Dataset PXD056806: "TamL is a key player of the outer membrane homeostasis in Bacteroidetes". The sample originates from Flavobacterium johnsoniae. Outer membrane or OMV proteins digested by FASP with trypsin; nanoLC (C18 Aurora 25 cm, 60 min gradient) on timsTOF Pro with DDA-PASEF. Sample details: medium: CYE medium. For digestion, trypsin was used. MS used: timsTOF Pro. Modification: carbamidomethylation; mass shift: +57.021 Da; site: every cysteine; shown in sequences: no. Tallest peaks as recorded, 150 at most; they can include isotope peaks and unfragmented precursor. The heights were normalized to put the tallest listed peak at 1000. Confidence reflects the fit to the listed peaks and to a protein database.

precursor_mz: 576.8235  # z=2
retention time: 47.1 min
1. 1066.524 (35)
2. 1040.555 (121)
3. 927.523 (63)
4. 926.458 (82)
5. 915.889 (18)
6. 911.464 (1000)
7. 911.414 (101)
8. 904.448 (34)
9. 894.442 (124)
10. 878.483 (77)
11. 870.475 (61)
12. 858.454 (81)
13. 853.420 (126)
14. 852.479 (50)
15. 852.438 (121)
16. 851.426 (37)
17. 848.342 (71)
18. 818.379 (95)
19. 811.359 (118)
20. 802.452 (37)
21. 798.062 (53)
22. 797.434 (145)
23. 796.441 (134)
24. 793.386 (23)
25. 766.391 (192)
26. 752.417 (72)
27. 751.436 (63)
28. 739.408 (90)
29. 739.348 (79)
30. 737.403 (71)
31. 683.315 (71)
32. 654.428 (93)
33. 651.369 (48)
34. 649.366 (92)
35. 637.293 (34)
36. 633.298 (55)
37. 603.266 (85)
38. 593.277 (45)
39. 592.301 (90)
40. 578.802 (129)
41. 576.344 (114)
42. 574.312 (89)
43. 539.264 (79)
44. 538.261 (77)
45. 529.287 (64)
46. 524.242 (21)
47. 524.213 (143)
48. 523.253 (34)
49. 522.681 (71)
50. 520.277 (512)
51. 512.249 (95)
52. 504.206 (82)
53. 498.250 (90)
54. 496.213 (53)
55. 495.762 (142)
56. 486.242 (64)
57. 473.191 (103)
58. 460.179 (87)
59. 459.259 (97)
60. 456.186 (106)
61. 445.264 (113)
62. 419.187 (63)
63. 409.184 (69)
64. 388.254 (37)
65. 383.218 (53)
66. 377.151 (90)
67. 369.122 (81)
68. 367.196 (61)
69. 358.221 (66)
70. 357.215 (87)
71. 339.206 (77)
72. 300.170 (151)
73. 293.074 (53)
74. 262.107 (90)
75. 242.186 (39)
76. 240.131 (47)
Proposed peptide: LKDFNFLQK
Probability correct: 50%
Lower-ranked matches: LKDFNFIQK, probability 50%
Measured neutral mass: 1151.632 Da
Fragment assignments for the leading candidate:
- b2+, 242.186
- b3-H2O+, 339.206
- b3+, 357.215
- y3+, 388.254
- y8++, 520.277
- int. DFNF, 524.213
- y5+, 649.366
- y6+, 796.441
- b7+, 878.483
- y7-NH3+, 894.442
- y7+, 911.464